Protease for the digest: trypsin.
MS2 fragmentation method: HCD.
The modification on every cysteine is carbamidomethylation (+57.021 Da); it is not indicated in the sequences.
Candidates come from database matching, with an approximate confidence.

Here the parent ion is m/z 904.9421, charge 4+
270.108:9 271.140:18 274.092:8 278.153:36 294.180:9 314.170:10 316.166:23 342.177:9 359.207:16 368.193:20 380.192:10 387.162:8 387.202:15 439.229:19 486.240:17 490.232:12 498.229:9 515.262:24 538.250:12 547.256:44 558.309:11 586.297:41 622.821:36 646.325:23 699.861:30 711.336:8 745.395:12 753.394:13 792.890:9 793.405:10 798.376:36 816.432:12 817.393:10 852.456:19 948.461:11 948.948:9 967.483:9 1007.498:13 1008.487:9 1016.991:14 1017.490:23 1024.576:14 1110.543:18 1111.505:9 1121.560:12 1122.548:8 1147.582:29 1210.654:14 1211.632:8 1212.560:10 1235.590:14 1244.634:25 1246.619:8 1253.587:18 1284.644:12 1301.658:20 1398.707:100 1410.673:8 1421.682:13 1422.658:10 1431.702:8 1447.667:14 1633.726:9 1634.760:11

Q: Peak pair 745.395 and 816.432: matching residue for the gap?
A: The residue mass of alanine (A) is 71.037, which matches the gap of 71.037.

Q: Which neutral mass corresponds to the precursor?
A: 3615.739 Da; that is (m/z − 1.00728) times 4.

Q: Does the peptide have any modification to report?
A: None to report.

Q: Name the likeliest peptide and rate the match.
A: FPAAQAPDPSETPKIETDHWPGPPSFAVVGPDMK (confidence 98%)

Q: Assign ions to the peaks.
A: {"y2 +MK": 278.153, "y4 +PD": 490.232, "y5 +G": 547.256, "y6 +V": 646.325, "y7 +V": 745.395, "y8 +A": 816.432, "y11 +PSF": 1147.582, "y12 +P": 1244.634, "y12 2+": 622.821, "y13 +G": 1301.658, "y14 +P": 1398.707, "y14 2+": 699.861, "y15 2+ +W": 792.890, "b3 +FPA": 316.166, "b4 +A": 387.202, "b5 +Q": 515.262, "b6 +A": 586.297, "b8 +PD": 798.376, "b11 +PSE": 1111.505, "b12 +T": 1212.560, "b18 2+": 948.461, "b19 2+ +H": 1016.991, "b23 2+": 1235.590, "y13-NH3": 1284.644, "b5-NH3": 498.229, "a4": 359.207, "int. GPD": 270.108, "int. AAQ": 271.140, "int. AAQA": 342.177, "int. PAAQ": 368.193, "int. PAAQA": 439.229, "b19 2+ 13C": 1017.490}

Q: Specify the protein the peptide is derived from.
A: Actin-binding LIM protein 1 (ABLIM1, O14639), residues 550 to 583.

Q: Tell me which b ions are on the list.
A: b3, b4, b5, b6, b8, b11, b12, b18, b19 and b23.

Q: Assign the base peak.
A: That peak, m/z 1398.707, is y14: the last 14 residues (PGPPSFAVVGPDMK), charge 1+.

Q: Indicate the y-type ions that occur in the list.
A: y2, y4, y5, y6, y7, y8, y11, y12, y13, y14 and y15.